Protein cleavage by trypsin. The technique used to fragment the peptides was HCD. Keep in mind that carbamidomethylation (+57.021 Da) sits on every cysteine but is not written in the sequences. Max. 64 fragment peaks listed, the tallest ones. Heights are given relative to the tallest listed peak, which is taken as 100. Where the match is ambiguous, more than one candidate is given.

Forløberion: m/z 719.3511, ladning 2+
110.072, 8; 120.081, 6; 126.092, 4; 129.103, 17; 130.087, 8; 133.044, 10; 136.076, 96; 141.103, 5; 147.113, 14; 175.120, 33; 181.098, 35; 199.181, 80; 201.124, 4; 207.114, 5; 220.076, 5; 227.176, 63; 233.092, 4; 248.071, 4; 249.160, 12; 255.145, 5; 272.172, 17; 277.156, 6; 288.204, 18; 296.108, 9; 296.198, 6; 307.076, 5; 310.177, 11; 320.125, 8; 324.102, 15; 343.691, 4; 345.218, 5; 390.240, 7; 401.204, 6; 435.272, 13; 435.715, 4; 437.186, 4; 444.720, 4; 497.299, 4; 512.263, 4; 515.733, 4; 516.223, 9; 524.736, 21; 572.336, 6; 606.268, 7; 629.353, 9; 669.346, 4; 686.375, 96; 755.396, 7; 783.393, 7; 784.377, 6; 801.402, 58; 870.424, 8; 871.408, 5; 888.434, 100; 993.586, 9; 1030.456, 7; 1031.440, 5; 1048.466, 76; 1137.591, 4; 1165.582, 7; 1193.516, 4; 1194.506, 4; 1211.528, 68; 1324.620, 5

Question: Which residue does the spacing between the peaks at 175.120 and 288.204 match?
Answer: Measured gap 113.084 versus residue mass 113.084: a match to leucine or isoleucine (L/I).

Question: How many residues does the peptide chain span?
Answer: The peptide is 12 residues long.

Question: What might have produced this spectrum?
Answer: LLYCSN(deam)GGHFLR, probability 99%

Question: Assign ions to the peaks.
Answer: 175.120: y1, 288.204: y2, 435.272: y3, 572.336: y4, 629.353: y5, 686.375: y6, 343.691: y6++, 801.402: y7, 401.204: y7++, 888.434: y8, 444.720: y8++, 1048.466: y9, 524.736: y9++, 1211.528: y10, 606.268: y10++, 1324.620: y11, 227.176: b2, 390.240: b3, 669.346: y6-NH3, 784.377: y7-NH3, 870.424: y8-H2O, 871.408: y8-NH3, 435.715: y8-H2O++, 1030.456: y9-H2O, 1031.440: y9-NH3, 515.733: y9-H2O++, 516.223: y9-NH3++, 1193.516: y10-H2O, 1194.506: y10-NH3, 199.181: a2, 220.076: internal CS-CO, 248.071: internal CS, 249.160: internal LY-CO, 277.156: internal LY, 296.108: internal YC-CO, 324.102: internal YC, 437.186: internal LYC, 110.072: imm. H, 120.081: imm. F, 133.044: imm. C(cam), 136.076: imm. Y

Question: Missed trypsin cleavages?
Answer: No missed sites.